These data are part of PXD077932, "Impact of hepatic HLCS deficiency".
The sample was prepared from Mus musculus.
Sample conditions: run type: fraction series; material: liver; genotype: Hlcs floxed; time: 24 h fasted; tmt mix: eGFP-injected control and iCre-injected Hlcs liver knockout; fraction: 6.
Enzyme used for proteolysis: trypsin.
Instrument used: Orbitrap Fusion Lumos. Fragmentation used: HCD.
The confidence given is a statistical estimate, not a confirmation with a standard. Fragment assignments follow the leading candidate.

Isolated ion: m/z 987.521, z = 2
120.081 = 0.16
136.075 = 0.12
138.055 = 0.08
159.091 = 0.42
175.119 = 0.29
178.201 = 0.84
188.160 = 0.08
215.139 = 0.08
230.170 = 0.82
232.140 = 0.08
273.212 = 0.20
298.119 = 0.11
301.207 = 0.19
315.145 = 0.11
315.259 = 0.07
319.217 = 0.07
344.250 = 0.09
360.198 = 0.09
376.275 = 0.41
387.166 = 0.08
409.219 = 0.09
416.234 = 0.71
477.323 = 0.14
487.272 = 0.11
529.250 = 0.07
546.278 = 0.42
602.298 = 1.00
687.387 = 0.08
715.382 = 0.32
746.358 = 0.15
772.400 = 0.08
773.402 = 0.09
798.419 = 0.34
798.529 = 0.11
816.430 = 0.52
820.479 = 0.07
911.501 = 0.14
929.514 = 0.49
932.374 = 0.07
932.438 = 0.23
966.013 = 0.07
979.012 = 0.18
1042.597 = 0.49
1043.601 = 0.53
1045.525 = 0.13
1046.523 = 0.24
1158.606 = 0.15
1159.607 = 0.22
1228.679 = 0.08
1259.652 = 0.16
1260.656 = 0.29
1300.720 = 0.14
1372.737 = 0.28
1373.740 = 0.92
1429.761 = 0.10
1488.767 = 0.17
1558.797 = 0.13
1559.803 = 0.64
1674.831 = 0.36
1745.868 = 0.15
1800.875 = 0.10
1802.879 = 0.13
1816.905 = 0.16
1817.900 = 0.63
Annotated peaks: 602.298 = b4+, 230.170 = tag ion, 416.234 = b2+, 1043.601 = b8+ 13C, 816.430 = b6+, 1042.597 = b8+, 929.514 = b7+, 546.278 = y4+, 159.091 = imm W, 798.419 = b6-H2O+, 715.382 = b5+, 175.119 = y1+, 1372.737 = y11+, 932.438 = y7+, 273.212 = a1+, 301.207 = b1+, 979.012 = prec-NH3++, 1259.652 = y10+, 746.358 = y6+, 1158.606 = y9+, 911.501 = b7-H2O+, 1558.797 = y13+, 1045.525 = y8+, 315.145 = internal WQ, 487.272 = b3+, 360.198 = y3+, 687.387 = a5+, 215.139 = internal LT, 387.166 = internal WAE, 232.140 = y2+, 1228.679 = b9+, 529.250 = y4-NH3+
What it could be: {"[TMT6plex]-ADADLTLLWAEWQGR": "99%"}
Elemental formula: C87[13C]4H137N22[15N]O26
Theoretical neutral mass: 1973.0210 Da
Backbone bonds with an ion: 13 of 14
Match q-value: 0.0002
Taxon: Mus musculus